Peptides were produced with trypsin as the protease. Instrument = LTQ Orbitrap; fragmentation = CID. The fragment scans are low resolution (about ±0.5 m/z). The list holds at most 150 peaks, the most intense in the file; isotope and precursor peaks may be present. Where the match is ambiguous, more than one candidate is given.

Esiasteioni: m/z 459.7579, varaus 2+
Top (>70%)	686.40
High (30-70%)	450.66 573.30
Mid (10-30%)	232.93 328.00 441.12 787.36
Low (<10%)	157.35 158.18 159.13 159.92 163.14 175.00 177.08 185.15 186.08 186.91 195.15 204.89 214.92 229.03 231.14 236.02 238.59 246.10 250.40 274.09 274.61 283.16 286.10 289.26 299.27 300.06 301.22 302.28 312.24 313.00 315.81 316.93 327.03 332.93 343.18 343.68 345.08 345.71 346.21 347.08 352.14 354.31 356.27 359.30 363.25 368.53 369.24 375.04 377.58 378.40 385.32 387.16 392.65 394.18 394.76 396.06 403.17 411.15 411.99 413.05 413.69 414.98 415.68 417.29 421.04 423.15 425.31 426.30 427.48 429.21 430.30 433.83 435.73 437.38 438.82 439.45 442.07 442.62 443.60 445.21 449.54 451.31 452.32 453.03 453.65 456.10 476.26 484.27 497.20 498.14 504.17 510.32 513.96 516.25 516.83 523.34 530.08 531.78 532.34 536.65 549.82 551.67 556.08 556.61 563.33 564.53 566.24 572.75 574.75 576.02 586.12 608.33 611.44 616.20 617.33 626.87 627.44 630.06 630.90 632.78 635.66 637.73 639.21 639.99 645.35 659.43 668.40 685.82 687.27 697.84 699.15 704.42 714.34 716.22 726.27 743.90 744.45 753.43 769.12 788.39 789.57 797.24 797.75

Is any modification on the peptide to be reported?
No, none to report.

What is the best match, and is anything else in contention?
  MTIGEIVR (confidence 99%)

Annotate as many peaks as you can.
| m/z | ion |
|---|---|
| 175.00 | y1 |
| 274.09 | y2 |
| 387.16 | y3 |
| 516.25 | y4 |
| 573.30 | y5 |
| 686.40 | y6 |
| 343.68 | y6^2+ |
| 787.36 | y7 |
| 232.93 | b2 |
| 346.21 | b3 |
| 403.17 | b4 |
| 744.45 | b7 |
| 214.92 | b2-H2O |
| 328.00 | b3-H2O |
| 726.27 | b7-H2O |
| 204.89 | a2 |
| 450.66 | precursor-H2O^2+ |
| 687.27 | y6 M+1 |
| 788.39 | y7 M+1 |

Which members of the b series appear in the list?
b2, b3, b4 and b7.

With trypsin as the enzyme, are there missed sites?
Missed cleavages: none.

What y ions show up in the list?
y1, y2, y3, y4, y5, y6 and y7.